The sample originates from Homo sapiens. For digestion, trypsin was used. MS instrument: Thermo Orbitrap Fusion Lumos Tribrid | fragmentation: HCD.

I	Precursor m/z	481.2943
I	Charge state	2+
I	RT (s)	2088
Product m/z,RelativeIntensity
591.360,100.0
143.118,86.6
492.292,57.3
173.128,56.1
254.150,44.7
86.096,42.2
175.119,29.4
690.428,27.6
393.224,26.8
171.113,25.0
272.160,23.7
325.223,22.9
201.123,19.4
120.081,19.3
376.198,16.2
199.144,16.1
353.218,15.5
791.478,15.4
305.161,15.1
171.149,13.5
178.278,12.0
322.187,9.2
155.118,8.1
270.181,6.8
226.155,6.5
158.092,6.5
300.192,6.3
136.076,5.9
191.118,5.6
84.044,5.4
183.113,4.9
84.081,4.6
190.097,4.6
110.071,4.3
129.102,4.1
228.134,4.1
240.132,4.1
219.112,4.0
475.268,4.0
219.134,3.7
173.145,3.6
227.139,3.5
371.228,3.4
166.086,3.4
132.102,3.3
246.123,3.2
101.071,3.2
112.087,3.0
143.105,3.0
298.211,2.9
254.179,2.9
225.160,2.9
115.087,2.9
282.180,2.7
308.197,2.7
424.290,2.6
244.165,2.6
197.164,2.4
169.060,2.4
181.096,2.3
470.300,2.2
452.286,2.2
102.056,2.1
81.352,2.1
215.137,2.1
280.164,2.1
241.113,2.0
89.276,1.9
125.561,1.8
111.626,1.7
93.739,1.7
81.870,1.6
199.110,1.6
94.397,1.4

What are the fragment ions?
175.119 (y1 +R), 322.187 (y2 +F), 393.224 (y3 +A), 492.292 (y4 +V), 591.360 (y5 +V), 690.428 (y6 +V), 791.478 (y7 +T), 171.113 (b2 +GL), 272.160 (b3 +T), 371.228 (b4 +V), 470.300 (b5 +V), 158.092 (y1-NH3), 305.161 (y2-NH3), 376.198 (y3-NH3), 475.268 (y4-NH3), 254.150 (b3-H2O), 353.218 (b4-H2O), 452.286 (b5-H2O), 143.118 (a2), 244.165 (a3), 171.149 (VV-CO internal), 173.128 (TV-CO internal), 183.113 (TV-H2O internal), 191.118 (AF-CO internal), 199.144 (VV internal), 201.123 (TV internal), 215.137 (LT internal), 219.112 (AF internal), 270.181 (VVA internal), 282.180 (TVV-H2O internal), 298.211 (VVV internal), 300.192 (TVV internal), 86.096 (Imm-L/I), 112.087 (Imm-R-NH3), 120.081 (Imm-F)

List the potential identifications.
GLTVVVAFR (confident, 99%)